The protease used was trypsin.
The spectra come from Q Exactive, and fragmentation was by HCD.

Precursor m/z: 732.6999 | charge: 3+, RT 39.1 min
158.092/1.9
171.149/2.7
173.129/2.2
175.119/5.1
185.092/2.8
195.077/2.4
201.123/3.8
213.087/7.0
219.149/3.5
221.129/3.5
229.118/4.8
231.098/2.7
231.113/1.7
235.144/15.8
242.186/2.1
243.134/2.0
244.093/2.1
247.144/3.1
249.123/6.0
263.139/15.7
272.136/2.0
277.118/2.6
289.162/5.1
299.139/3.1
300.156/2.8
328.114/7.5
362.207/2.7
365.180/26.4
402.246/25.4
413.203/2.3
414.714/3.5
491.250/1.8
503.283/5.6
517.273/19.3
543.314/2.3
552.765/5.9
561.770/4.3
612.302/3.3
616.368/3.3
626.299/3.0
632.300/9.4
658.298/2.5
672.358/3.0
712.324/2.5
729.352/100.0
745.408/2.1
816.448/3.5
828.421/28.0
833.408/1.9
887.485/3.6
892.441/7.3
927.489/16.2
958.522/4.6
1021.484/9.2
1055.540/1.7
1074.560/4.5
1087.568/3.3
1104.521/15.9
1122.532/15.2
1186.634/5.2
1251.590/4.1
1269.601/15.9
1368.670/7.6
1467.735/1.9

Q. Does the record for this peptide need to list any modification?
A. Nope.

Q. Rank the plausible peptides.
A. KLATEEGYETFVVPDDIGGR [99%]

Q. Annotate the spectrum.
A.
mz,ion
158.092,y1-NH3
175.119,y1
185.092,internal PD-CO
201.123,internal DI-CO
213.087,internal PD
219.149,internal FV-CO
221.129,internal TF-CO
229.118,internal DI
231.098,internal TE
231.113,internal TF-H2O
242.186,b2
247.144,internal FV
249.123,internal TF
272.136,y3-NH3
289.162,y3
328.114,internal PDD
365.180,y7²⁺
402.246,y4
414.714,y8²⁺
517.273,y5
543.314,b5
552.765,b10-H2O²⁺
561.770,b10²⁺
626.299,b11-H2O²⁺
632.300,y6
672.358,b6
712.324,y7-NH3
729.352,y7
828.421,y8
892.441,b8
927.489,y9
1021.484,b9
1074.560,y10
1104.521,b10-H2O
1122.532,b10
1251.590,b11-H2O
1269.601,b11
1368.670,b12
1467.735,b13